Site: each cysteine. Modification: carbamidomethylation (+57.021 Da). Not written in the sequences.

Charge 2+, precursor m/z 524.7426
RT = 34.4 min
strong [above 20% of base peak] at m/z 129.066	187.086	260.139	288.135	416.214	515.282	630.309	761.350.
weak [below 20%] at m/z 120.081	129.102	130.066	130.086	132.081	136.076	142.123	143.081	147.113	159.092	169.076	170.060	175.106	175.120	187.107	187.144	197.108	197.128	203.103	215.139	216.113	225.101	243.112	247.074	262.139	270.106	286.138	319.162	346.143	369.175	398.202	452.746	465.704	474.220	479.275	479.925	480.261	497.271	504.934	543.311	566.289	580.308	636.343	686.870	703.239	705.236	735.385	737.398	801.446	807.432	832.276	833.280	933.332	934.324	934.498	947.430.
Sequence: TWMDVPGDK
Confidence: 99%
Molecular formula: C46H69N11O15S
Mass error: +1.1 ppm
Share of listed intensity explained: 69%
Observed mass: 1047.471 Da
Peaks accounted for:
y1-H2O: 129.102
y1-NH3: 130.086
y1: 147.113
immonium W: 159.092
internal-VP: 197.128
internal-MD: 247.074
a2: 260.139
y2: 262.139
b2: 288.135
y3: 319.162
internal-MDV: 346.143
internal-DVPG: 369.175
y4-H2O: 398.202
y4: 416.214
y8-NH3^2+: 465.704
y8^2+: 474.220
y5-H2O: 497.271
y5: 515.282
y6: 630.309
y7: 761.350
y8: 947.430

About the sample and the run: The sample originates from Homo sapiens. Peptide fragmentation: HCD.